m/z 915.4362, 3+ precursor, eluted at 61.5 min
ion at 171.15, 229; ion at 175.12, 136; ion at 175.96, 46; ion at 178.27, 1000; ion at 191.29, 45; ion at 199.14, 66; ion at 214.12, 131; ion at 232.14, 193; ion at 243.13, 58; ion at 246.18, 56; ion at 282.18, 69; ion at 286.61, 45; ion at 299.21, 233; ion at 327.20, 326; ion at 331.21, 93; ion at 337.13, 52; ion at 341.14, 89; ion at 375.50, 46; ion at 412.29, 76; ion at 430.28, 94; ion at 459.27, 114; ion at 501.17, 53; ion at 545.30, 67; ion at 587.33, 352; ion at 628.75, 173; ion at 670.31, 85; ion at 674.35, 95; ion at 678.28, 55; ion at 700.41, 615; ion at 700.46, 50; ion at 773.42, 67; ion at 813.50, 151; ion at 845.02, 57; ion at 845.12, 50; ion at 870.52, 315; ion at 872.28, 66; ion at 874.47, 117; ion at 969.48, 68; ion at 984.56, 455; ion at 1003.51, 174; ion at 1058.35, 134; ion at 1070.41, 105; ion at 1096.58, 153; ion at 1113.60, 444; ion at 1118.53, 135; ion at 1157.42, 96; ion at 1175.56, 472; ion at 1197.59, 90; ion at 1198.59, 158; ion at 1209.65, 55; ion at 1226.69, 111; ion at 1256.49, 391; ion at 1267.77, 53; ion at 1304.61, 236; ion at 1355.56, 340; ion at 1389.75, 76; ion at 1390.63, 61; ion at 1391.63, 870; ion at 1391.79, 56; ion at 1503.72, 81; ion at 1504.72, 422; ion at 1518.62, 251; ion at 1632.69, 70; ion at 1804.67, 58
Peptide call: VVNDDC[Carbamidomethyl]THEADVYIENGIIQQVGR
Conf.: 0.99
Modifications: carbamidomethylation on C6
Formula: C115H182N34O42S
Intensity explained: 45%
Bonds covered: 15 of 23
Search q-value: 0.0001
Fragment assignments:
mz,ion
175.12,y1
232.14,y2
331.21,y3
459.27,y4
587.33,y5
700.41,y6
813.50,y7
870.52,y8
984.56,y9
1113.60,y10
1226.69,y11
1389.75,y12
199.14,b2
1070.41,b9
1256.49,b11
628.75,b11^2+
1355.56,b12
678.28,b12^2+
1518.62,b13
1096.58,y10-NH3
1209.65,y11-NH3
171.15,a2
214.12,VN internal
243.13,IE internal

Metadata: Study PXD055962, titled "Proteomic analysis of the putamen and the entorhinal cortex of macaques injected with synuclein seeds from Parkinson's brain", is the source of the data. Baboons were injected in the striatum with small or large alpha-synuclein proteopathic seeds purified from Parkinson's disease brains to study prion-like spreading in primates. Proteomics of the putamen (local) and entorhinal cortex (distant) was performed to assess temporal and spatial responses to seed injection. Sample conditions: organism: Papio (baboon). Enzyme: trypsin. The instrument in this experiment was Orbitrap Fusion Lumos; ions were fragmented by HCD.